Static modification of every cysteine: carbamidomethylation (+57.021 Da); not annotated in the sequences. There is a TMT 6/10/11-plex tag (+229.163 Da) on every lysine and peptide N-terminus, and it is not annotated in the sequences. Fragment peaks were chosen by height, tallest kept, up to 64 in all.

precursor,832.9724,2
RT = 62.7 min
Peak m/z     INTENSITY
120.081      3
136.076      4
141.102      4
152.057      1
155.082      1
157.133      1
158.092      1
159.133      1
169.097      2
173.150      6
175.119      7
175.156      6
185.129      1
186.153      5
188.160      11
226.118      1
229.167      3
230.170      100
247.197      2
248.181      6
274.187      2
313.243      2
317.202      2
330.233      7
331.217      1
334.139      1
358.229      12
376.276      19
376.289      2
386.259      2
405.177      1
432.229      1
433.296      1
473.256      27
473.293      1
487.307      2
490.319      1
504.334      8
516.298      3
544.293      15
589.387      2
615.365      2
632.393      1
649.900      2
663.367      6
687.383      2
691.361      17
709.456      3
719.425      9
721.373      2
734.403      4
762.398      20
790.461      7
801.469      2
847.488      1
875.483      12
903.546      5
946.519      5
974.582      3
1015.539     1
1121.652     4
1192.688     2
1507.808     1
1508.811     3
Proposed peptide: QDAFALASQQK - 99%
PTMs: only the fixed ones; Mass error: +0.2 ppm; Bond coverage: 10 of 10; From protein: 3-ketoacyl-CoA thiolase B, peroxisomal (Acaa1b, Q8VCH0); Protein's organism: Mus musculus; Order not shown by the fragments: none
Ions assigned: Imm-F (120.081) | internal AL-CO (157.133) | internal AL (185.129) | whole tag (230.170) | a1 (330.233) | internal DAF (334.139) | b1 (358.229) | y1 (376.276) | internal DAFA (405.177) | b2 (473.256) | y2-NH3 (487.307) | y2 (504.334) | a3 (516.298) | b3 (544.293) | y3-NH3 (615.365) | y3 (632.393) | a4 (663.367) | b4 (691.361) | y4 (719.425) | a5 (734.403) | b5 (762.398) | y5 (790.461) | a6 (847.488) | b6 (875.483) | y6 (903.546) | b7 (946.519) | y7 (974.582) | b8-H2O (1015.539) | y8 (1121.652) | y9 (1192.688)

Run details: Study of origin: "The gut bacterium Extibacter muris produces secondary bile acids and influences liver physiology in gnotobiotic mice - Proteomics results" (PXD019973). Derived from Mus musculus. The proteins were cleaved with trypsin. Source instrument: Q Exactive HF.